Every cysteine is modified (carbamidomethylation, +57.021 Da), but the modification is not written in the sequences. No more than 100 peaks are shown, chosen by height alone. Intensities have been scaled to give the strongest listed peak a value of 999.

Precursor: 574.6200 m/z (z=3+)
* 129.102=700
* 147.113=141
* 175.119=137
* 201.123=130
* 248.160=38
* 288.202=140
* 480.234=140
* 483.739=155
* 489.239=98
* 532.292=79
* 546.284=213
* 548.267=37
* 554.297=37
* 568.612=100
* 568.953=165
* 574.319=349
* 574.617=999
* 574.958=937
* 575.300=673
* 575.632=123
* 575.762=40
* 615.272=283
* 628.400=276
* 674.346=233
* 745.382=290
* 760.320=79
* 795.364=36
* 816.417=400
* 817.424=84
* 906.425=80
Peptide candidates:
1) EVDRDYKAAQEELR (99%)
Mods: none
Elemental formula: C72H116N22O27
Bonds covered: 7 of 13
Organism: Pseudomonas putida
Marked peaks: 175.119 is y1, 201.123 is a2, 288.202 is y2, 480.234 is b8-H2O++, 489.239 is b8++, 546.284 is y4, 554.297 is y9++, 568.612 is p-H2O+++, 574.617 is p+++, 615.272 is b5, 674.346 is y5, 745.382 is y6, 760.320 is b6-H2O, 816.417 is y7, 817.424 is y7 M+1, 906.425 is b7

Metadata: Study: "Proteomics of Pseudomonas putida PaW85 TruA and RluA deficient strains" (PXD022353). The specimen is from Pseudomonas putida KT2440. Digestion: trypsin. Measurements were performed with LTQ Orbitrap XL as the instrument.